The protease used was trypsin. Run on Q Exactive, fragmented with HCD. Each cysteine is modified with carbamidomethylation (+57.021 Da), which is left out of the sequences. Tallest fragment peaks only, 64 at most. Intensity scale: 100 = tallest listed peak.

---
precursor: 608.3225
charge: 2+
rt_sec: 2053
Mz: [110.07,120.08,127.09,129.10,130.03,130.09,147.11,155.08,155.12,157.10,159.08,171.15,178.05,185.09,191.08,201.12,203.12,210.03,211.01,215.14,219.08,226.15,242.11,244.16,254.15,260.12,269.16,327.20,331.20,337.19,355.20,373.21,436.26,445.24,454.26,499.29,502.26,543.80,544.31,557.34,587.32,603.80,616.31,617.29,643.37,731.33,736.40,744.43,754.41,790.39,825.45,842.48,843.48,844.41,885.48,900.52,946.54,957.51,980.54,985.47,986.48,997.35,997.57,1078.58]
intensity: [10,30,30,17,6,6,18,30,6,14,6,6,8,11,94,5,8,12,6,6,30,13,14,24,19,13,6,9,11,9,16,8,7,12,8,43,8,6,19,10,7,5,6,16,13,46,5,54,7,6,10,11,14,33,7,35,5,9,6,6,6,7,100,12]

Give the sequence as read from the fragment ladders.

Precursor: m/z 608.3225; charge: 2+; neutral mass: 1214.630 Da.

Take water plus a proton (19.018) as the start and read the y series from the C-terminus:
y1 147.11: +128.09 = K
y2 244.16: +97.05 = P
y3 331.20: +87.04 = S
y4 445.24: +114.04 = N
y5 544.31: +99.07 = V
y6 643.37: +99.06 = V
y7 744.43: +101.06 = T
y8 843.48: +99.05 = V
y9 900.52: +57.04 = G
y10 997.57: +97.05 = P
How far from the last y ion to MH+? 218.07 = a gap (could be A + M(+15.99), or M + S, in either order)

Result: {218.07}PGVTVVNSPK, incomplete where a mass is shown.

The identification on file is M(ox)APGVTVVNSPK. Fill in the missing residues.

218.07 = M(ox)A (calculated 218.073)
Total: 1214.633 Da calculated, 1214.630 Da from the precursor.

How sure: very high, 99%
Peak assignments:
- 129.10: y1-H2O
- 130.09: y1-NH3
- 147.11: y1
- 155.08: b2-CH4SO
- 157.10: int(GV)
- 185.09: int(SP)
- 191.08: a2
- 201.12: int(VT)
- 219.08: b2
- 226.15: y2-H2O
- 244.16: y2
- 254.15: int(PGV)
- 331.20: y3
- 355.20: int(PGVT)
- 445.24: y4
- 454.26: int(PGVTV)
- 499.29: y10^2
- 544.31: y5
- 643.37: y6
- 744.43: y7
- 843.48: y8
- 900.52: y9
- 980.54: y10-NH3
- 997.57: y10